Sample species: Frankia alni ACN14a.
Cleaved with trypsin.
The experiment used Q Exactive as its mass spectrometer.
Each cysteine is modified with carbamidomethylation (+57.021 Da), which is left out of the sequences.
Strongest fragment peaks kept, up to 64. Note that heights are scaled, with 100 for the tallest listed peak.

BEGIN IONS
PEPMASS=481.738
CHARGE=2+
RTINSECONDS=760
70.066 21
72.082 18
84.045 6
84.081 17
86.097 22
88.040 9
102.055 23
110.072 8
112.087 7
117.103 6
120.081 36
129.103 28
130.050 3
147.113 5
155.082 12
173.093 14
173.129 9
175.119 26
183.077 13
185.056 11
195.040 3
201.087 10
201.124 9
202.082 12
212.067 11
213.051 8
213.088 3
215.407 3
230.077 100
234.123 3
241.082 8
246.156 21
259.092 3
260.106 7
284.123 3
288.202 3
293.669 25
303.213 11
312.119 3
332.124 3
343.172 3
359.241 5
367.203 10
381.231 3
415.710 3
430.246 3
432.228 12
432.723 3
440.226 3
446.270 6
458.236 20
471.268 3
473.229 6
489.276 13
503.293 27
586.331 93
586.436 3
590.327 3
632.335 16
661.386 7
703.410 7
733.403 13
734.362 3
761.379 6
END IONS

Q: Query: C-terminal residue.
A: K, lysine.

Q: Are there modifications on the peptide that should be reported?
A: No modification to report.

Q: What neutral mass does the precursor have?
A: 961.461 Da, obtained as 2 × (m/z − 1.00728).

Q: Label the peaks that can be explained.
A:
- 147.113: y1
- 303.213: y2
- 489.276: y4
- 586.331: y5
- 293.669: y5²⁺
- 733.403: y6
- 367.203: y6²⁺
- 230.077: b2
- 129.103: y1-H2O
- 471.268: y4-H2O
- 415.710: y7-NH3²⁺
- 212.067: b2-H2O
- 213.051: b2-NH3
- 88.040: a1
- 202.082: a2
- 473.229: prec-NH3²⁺
- 284.123: internal PAD
- 343.172: internal ADR
- 440.226: internal PADR
- 70.066: immonium P
- 84.081: immonium K-NH3
- 112.087: immonium R-NH3
- 120.081: immonium F

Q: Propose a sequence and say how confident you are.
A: {"DNFPADRK": "confident"}

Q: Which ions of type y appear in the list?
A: y1, y2, y4, y5 and y6.